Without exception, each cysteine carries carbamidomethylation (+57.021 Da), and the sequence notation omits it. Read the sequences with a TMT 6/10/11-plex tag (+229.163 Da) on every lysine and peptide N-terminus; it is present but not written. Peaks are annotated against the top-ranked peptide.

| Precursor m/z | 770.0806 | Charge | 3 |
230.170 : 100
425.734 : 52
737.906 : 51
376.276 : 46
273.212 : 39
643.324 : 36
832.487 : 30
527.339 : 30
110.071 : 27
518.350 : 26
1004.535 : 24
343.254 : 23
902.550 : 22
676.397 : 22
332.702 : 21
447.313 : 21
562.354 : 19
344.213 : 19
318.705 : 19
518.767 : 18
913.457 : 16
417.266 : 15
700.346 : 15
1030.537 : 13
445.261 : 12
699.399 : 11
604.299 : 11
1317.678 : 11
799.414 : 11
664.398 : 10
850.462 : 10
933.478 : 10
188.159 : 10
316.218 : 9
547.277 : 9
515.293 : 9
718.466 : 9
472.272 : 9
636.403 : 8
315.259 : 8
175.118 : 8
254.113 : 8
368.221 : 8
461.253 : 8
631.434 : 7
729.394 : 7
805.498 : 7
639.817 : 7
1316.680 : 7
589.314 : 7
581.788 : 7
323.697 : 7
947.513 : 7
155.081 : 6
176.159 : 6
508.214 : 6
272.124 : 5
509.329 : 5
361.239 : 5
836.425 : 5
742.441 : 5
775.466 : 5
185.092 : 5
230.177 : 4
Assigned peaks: y1 +K 376.276; y2 +A 447.313; y3 +A 518.350; y4 +L 631.434; y4++ 316.218; y5 +S 718.466; y6 +S 805.498; y7 +P 902.550; b1 +L 343.254; b3 +PS 527.339; b4 +H 664.398; b4++ 332.702; b5++ +A 368.221; b6 +D 850.462; b6++ 425.734; b7++ +A 461.253; b8++ +N[Deamidated] 518.767; b9++ +G 547.277; b10++ +N 604.299; b11++ +A 639.817; b3-H2O 509.329; b4-H2O++ 323.697; a1 315.259; a4 636.403; int PSS-H2O 254.113; int PSS 272.124; int PSHAD 508.214; imm. H 110.071; cleaved tag 230.170
Candidates, best first:
- LPSHADAN[Deamidated]GNAQPSSLAAK: secure
Modified residues: deamidation on N8 | Elemental formula: C93[13C]8H164N26[15N]2O33 | Matched intensity: 52% | Backbone bonds with an ion: 17 of 18 | Observed mass: 2307.220 Da | Residues whose order the peaks leave open: P2-S3

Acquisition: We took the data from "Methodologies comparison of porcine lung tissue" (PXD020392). Material from Sus scrofa domesticus was analysed. The study compares lung proteomes of control pigs and pigs that breathed hydrogen sulfide, using this as a test case for MS2, SPS-MS3 and real-time-search MS3 acquisition of TMT-labelled peptides. All conditions are pooled in one TMT 11-plex, so each run holds a mix of control and H2S samples and differs only in acquisition method. Sample conditions: material: lung tissue; tmt mix: control and hydrogen sulfide inhalation lung samples; fraction: fraction 4. Proteins were proteolysed with trypsin. Spectra were acquired by HCD fragmentation; the instrument was Orbitrap Fusion Lumos.